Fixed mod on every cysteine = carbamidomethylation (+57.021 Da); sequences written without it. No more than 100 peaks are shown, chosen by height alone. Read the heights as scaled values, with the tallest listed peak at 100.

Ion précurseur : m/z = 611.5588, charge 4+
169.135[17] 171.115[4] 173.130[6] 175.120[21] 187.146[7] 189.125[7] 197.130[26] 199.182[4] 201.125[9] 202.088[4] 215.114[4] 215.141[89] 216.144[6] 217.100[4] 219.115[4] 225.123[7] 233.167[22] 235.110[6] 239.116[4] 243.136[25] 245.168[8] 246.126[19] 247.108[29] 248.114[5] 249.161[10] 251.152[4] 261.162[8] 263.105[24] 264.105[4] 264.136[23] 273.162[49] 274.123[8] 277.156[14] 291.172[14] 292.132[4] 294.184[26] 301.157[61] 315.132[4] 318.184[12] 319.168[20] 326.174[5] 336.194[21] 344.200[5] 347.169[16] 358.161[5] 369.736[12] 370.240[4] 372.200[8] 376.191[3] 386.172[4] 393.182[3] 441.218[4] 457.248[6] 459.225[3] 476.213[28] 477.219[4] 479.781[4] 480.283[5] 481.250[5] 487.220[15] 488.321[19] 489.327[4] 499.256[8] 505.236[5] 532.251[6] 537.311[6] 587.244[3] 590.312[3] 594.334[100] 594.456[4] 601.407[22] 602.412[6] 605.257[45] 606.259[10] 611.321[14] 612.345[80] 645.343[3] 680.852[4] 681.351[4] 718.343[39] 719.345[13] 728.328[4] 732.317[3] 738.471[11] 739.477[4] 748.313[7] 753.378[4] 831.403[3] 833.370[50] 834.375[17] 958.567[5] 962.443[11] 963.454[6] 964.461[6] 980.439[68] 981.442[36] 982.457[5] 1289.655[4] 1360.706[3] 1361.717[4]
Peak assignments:
175.120	y1
264.136	a2
274.123	b2-H2O
292.132	b2
369.736	y6^2
370.240	y6^2+i
479.781	y8^2
488.321	y4
489.327	y4+i
601.407	y5
602.412	y5+i
680.852	y12^2
681.351	y12^2+i
728.328	b6-H2O
738.471	y6
739.477	y6+i
1289.655	y11
1360.706	y12
1361.717	y12+i
Candidates, best first: {"QYPVEEHTVATDDGYHLTVLR": "strong, 90%"}
PTMs: none | Molecular formula: C108H163N29O36 | Precursor error: +10.0 ppm | Cleavages seen: 8 of 20 | Protein: Egg-specific protein (693022, Q17219) | Protein positions: 200-220 | Observed mass: 2442.206 Da | Residues whose order the peaks leave open: Q1-Y2, P3-V9, T11-D13, G14-Y15, T18-L20

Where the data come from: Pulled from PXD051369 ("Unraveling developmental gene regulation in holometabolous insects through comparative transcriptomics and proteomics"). Species sampled: Bombyx mori. Conditions of this sample: material: whole animal; time: egg, freshly laid (white); stage: egg. The protease here was trypsin. The spectra come from Orbitrap Exploris 480, and fragmentation was by HCD.